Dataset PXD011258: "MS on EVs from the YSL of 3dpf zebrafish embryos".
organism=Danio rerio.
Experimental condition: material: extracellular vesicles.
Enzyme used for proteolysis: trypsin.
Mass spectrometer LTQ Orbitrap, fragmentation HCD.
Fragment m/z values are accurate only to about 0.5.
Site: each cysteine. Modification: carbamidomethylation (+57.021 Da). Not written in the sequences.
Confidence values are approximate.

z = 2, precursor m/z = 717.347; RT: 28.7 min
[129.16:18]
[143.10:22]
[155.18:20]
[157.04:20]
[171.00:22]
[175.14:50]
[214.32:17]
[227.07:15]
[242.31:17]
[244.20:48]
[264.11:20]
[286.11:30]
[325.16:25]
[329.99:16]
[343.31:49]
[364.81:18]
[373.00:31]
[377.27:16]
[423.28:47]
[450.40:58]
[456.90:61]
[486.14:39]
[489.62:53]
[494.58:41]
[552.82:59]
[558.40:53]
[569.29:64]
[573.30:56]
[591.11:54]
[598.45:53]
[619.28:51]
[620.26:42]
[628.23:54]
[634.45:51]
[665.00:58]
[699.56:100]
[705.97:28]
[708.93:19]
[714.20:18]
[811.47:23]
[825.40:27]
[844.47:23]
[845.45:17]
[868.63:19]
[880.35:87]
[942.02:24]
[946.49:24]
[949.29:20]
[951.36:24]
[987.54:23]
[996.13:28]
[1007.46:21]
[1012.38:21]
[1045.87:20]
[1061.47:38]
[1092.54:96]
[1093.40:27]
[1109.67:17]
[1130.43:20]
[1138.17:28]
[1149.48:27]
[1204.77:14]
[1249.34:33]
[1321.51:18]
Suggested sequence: SPTSDGTNSTPTLR
Confidence: 0.98
Modified residues: none
Formula: C57H96N18O25
Share of listed intensity explained: 15%
Bonds covered: 6 of 13
Source protein: Ankyrin-2 isoform X1 (ank2a, A0A8M9QDK6)
Position in protein: 1272-1285
Organism: Danio rerio
Precursor neutral mass: 1432.679 Da
Fragment annotation:
[129.16:18] [unassigned]
[143.10:22] [unassigned]
[155.18:20] [unassigned]
[157.04:20] [a2 or y1-H2O]
[171.00:22] [unassigned]
[175.14:50] [y1]
[214.32:17] [unassigned]
[227.07:15] [unassigned]
[242.31:17] [unassigned]
[244.20:48] [unassigned]
[264.11:20] [unassigned]
[286.11:30] [b3]
[325.16:25] [unassigned]
[329.99:16] [unassigned]
[343.31:49] [unassigned]
[364.81:18] [unassigned]
[373.00:31] [b4]
[377.27:16] [unassigned]
[423.28:47] [unassigned]
[450.40:58] [unassigned]
[456.90:61] [unassigned]
[486.14:39] [y4]
[489.62:53] [unassigned]
[494.58:41] [unassigned]
[552.82:59] [unassigned]
[558.40:53] [unassigned]
[569.29:64] [unassigned]
[573.30:56] [unassigned]
[591.11:54] [unassigned]
[598.45:53] [unassigned]
[619.28:51] [unassigned]
[620.26:42] [unassigned]
[628.23:54] [b7-H2O]
[634.45:51] [unassigned]
[665.00:58] [unassigned]
[699.56:100] [unassigned]
[705.97:28] [unassigned]
[708.93:19] [unassigned]
[714.20:18] [unassigned]
[811.47:23] [unassigned]
[825.40:27] [unassigned]
[844.47:23] [unassigned]
[845.45:17] [unassigned]
[868.63:19] [unassigned]
[880.35:87] [unassigned]
[942.02:24] [unassigned]
[946.49:24] [y9]
[949.29:20] [unassigned]
[951.36:24] [unassigned]
[987.54:23] [unassigned]
[996.13:28] [unassigned]
[1007.46:21] [unassigned]
[1012.38:21] [unassigned]
[1045.87:20] [unassigned]
[1061.47:38] [y10]
[1092.54:96] [unassigned]
[1093.40:27] [unassigned]
[1109.67:17] [unassigned]
[1130.43:20] [y11-H2O]
[1138.17:28] [unassigned]
[1149.48:27] [unassigned]
[1204.77:14] [unassigned]
[1249.34:33] [y12]
[1321.51:18] [unassigned]